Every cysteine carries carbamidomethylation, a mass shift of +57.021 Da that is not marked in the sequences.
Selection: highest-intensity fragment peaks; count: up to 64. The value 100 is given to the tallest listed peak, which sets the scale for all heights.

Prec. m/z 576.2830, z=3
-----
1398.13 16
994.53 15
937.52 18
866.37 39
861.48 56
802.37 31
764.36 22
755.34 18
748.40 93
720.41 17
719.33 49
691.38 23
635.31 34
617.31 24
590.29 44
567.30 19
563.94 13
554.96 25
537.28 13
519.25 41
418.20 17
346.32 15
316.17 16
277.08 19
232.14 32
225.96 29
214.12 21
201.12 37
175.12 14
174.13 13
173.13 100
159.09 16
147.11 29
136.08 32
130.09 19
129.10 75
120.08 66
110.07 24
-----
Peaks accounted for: 175.12 is y1; 232.14 is y2; 418.20 is y4; 519.25 is y5; 590.29 is y6; 719.33 is y7; 866.37 is y8; 635.31 is b5; 748.40 is b6; 861.48 is b7; 802.37 is y8-CH4SO; 617.31 is b5-H2O; 173.13 is int LS-CO; 201.12 is int LS; 277.08 is int M[Oxidation]E; 136.08 is immonium Y; 174.13 is int LS-CO iso1
Ranking: {"RDYLSLIM[Oxidation]EATADGR": 0.90}
Calculated mass: 1725.8356 Da
Precursor error: -4.9 ppm
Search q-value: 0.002

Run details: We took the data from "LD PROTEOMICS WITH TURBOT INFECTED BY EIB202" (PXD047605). Organism: Scophthalmus maximus. Sample details: material: liver lipid droplets; time: 48 hours post-injection; treatment: PBS injection (control). The enzyme used for digestion was trypsin. Recorded with HCD fragmentation (instrument: Q Exactive HF).